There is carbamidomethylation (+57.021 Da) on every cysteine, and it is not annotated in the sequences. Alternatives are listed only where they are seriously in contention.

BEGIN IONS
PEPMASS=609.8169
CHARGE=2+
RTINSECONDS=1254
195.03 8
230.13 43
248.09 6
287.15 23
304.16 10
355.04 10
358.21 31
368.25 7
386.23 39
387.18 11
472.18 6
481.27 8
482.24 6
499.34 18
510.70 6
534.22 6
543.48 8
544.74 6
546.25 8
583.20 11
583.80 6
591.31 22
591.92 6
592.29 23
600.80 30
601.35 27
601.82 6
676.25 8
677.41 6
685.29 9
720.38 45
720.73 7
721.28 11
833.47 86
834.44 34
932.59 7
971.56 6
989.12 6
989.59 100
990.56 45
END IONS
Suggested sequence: TQGVIENTQTK - 0.99
Modifications: none
Chemical formula: C50H87N15O20
Calculated mass: 1217.6252 Da
Bonds covered: 6 of 10
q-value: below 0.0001
Protein: Cilia- and flagella-associated protein 53 (AB1Y20_009099, A0AB34JZE6)
Species: Prymnesium parvum
Precursor neutral mass: 1217.619 Da
Order not fixed by the main ion series: T1-Q2, N7-Q9, T10-K11
Fragment ions: 248.09: y2, 591.31: y5, 720.38: y6, 833.47: y7, 932.59: y8, 989.59: y9, 230.13: b2, 287.15: b3, 386.23: b4, 499.34: b5, 368.25: b4-H2O, 481.27: b5-H2O, 358.21: a4 or y3-H2O, 600.80: parent-H2O^2, 387.18: b4 13C, 834.44: y7 13C, 990.56: y9 13C

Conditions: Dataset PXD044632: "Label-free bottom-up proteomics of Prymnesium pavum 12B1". The biological source of the sample is Prymnesium parvum. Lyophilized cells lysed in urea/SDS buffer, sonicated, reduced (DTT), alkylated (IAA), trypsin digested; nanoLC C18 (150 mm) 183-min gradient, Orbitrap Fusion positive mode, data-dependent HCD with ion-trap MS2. Digestion of the proteins employed trypsin. Spectra from Orbitrap Fusion, fragmentation method CID. Fragments were measured at unit resolution, so match them within 0.5 m/z.